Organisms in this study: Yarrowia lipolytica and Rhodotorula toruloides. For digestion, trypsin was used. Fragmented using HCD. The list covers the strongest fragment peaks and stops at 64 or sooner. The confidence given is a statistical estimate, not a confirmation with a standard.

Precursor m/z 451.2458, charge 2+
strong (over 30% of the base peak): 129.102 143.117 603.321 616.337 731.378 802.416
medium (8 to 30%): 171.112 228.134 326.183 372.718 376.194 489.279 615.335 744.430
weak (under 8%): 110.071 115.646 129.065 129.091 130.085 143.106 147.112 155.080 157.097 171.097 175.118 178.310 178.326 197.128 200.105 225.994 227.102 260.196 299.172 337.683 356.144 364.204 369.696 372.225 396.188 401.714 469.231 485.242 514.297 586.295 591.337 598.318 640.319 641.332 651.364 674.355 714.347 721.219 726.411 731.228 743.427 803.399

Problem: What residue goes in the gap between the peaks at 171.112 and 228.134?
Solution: They sit 57.022 apart, and that matches glycine (G) (residue mass 57.021).

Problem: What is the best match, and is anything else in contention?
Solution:
#1 VAGANLSNR, probability 99%

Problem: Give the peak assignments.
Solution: 129.065 int. AG, 143.117 a2, 171.112 b2, 175.118 y1, 200.105 int. AGA, 228.134 b3, 299.172 b4, 337.683 y6²⁺, 376.194 y3, 396.188 b5-NH3, 401.714 y8²⁺, 489.279 y4, 586.295 y5-NH3, 603.321 y5, 674.355 y6, 714.347 y7-NH3, 731.378 y7, 802.416 y8